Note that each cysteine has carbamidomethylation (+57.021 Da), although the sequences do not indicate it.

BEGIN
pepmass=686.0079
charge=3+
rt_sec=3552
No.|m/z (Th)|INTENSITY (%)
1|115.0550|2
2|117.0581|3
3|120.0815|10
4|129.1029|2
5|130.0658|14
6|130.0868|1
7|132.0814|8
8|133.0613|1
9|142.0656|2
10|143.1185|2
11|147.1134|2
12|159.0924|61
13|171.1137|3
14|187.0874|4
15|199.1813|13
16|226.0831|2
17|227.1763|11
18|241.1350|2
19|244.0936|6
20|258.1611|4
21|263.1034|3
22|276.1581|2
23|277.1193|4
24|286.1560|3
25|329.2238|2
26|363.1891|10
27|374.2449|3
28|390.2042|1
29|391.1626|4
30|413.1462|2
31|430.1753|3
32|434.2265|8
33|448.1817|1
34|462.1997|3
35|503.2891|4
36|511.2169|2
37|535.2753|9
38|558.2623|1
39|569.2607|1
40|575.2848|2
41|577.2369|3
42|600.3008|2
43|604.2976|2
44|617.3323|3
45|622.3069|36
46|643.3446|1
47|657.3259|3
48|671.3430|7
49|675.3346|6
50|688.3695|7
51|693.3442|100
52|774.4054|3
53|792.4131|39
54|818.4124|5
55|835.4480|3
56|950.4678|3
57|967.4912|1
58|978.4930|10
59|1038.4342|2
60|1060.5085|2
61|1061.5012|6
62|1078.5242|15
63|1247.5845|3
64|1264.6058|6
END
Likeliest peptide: LLFENAFDQWVASTASEK
Confidence in the match: firm
Mods: none; Monoisotopic mass: 2054.9949 Da; Precursor error: +3.4 ppm; Protein's organism: Homo sapiens; Precursor neutral mass: 2055.002 Da
Annotated peaks: immonium F = 120.0815; y1-18 = 129.1029; y1-17 = 130.0868; internal-VA-28 = 143.1185; y1 = 147.1134; immonium W = 159.0924; internal-VA = 171.1137; a2 = 199.1813; internal-EN-18 = 226.0831; b2 = 227.1763; internal-EN = 244.0936; internal-WV-28 = 258.1611; internal-FD = 263.1034; y2 = 276.1581; internal-FE = 277.1193; internal-WV = 286.1560; y3 = 363.1891; b3 = 374.2449; internal-LFE = 390.2042; internal-FEN = 391.1626; internal-DQW = 430.1753; y4 = 434.2265; internal-NAFD = 448.1817; internal-FENA = 462.1997; b4 = 503.2891; y5 = 535.2753; b5-17 = 600.3008; y6-18 = 604.2976; b5 = 617.3323; y6 = 622.3069; b6-17 = 671.3430; y7-18 = 675.3346; b6 = 688.3695; y7 = 693.3442; y8-18 = 774.4054; y8 = 792.4131; b7-17 = 818.4124; b8 = 950.4678; y9 = 978.4930; b9-18 = 1060.5085; b9-17 = 1061.5012; b9 = 1078.5242; b10-17 = 1247.5845; b10 = 1264.6058

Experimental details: The analysed material came from Homo sapiens. Ion dissociation was performed by HCD.